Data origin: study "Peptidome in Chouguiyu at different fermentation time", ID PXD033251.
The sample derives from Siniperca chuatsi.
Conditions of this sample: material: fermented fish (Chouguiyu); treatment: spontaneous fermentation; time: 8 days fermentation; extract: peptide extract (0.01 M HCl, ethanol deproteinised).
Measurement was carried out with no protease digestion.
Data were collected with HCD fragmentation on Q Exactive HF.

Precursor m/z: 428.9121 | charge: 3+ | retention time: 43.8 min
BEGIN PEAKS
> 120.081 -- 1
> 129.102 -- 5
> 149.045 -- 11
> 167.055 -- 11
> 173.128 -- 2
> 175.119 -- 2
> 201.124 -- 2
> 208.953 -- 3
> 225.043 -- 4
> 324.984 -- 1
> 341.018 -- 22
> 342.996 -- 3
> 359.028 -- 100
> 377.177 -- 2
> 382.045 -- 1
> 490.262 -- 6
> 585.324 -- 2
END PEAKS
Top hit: KDLLDPIISDR
Confidence: good
Molecular formula: C56H97N15O19 | Theoretical neutral mass: 1283.7085 Da | Mass error: +4.6 ppm | Bonds covered: 4 of 10 | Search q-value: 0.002 | Protein: creatine kinase (C7ASM1) | Residues: 86-96 | Measured neutral mass: 1283.714 Da | Order not shown by the fragments: K1-D5, P6-I7, S9-D10
Fragment matches:
175.12 y1
377.18 y3
490.26 y4
585.32 b5